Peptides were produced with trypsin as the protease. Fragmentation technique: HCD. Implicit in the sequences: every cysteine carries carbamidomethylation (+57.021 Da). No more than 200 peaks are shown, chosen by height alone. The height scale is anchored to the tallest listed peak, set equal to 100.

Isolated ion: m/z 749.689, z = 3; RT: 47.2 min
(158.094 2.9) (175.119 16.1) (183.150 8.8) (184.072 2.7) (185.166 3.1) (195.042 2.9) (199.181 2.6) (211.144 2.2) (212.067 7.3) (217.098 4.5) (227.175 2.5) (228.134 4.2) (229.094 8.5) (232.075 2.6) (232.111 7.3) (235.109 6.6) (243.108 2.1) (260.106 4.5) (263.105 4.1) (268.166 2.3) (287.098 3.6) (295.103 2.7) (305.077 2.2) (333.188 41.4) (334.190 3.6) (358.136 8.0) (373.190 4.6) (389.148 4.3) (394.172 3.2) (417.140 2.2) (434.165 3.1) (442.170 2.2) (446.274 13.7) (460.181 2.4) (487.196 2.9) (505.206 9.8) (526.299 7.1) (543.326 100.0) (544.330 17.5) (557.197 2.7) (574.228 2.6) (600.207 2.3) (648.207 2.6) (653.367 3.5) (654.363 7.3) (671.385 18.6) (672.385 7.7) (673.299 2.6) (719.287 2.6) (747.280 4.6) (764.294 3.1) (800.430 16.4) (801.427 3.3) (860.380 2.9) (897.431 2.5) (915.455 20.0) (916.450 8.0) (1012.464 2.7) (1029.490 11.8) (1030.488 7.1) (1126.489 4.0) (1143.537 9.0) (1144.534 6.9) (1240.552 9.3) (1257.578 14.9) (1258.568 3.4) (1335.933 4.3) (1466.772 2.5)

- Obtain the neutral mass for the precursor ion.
  2246.045 Da, which is the difference m/z − 1.00728 multiplied by 3.

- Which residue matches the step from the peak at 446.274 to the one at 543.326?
  With a residue mass of 97.053, proline (P) matches the gap of 97.052.

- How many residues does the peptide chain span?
  Peptide length = 20 residues.

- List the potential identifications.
  FDGNACVILNNNS[+27.9949]EQPIGTR
Assignment confidence: 90%

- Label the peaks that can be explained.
  y5 = 543.326, y3 = 333.188, y8 = 915.455, y6 = 671.385, y5 M+1 = 544.330, y7 = 800.430, y1 = 175.119, y11 = 1257.578, y4 = 446.274, y9 = 1029.490, b5 = 505.206, y11-NH3 = 1240.552, y10 = 1143.537, PI-CO internal = 183.150, NN internal = 229.094, DGNA internal = 358.136, y8 M+1 = 916.450, y6 M+1 = 672.385, y6-NH3 = 654.363, CV-CO internal = 232.111, y9 M+1 = 1030.488, y5-NH3 = 526.299, y10 M+1 = 1144.534, a2 = 235.109, CVI internal = 373.190, b7-NH3 = 747.280, CV internal = 260.106, LN internal = 228.134, b2 = 263.105, y3 M+1 = 334.190, DGN internal = 287.098, y6-H2O = 653.367, y7 M+1 = 801.427, b4 = 434.165, b5-H2O = 487.196, y1-NH3 = 158.094, y9-NH3 = 1012.464, IL-CO internal = 199.181, b6-NH3 = 648.207, AC internal = 232.075, IL internal = 227.175, PIG internal = 268.166, b4-NH3 = 417.140, PI internal = 211.144, GNA internal = 243.108

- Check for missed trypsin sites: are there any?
  There are none.

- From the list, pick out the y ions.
  y1, y3, y4, y5, y6, y7, y8, y9, y10 and y11.